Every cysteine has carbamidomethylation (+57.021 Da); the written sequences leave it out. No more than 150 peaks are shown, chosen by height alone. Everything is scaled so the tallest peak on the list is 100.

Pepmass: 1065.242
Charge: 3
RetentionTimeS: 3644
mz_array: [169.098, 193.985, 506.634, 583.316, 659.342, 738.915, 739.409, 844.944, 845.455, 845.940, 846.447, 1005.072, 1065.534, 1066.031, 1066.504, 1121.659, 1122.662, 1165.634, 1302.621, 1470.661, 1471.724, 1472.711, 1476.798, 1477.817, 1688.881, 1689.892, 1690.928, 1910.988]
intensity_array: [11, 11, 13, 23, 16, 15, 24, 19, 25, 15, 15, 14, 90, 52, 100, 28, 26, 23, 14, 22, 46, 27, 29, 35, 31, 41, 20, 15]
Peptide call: AGVGQPSELALAALLNPDPEEPLEIVVAQPR
Confidence in the match: 60%
Precursor neutral mass: 3192.704 Da
Labelled peaks: 738.915 [y13(2+)] | 844.944 [y15(2+)] | 1121.659 [y10] | 1122.662 [y10 13C] | 1165.634 [b13] | 1476.798 [y13] | 1688.881 [y15] | 1689.892 [y15 13C]

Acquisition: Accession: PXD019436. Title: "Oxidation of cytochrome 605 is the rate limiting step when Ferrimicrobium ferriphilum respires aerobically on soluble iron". The sample was obtained from Ferrimicrobium acidiphilum DSM 19497. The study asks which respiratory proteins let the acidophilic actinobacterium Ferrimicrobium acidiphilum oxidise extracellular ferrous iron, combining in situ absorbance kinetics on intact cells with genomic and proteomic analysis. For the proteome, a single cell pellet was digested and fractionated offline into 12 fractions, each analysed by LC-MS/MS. Sample conditions: strain: DSM 19497; material: cells. Digestion enzyme: trypsin. Mass spectrometer: Orbitrap Fusion. Fragmentation method: HCD.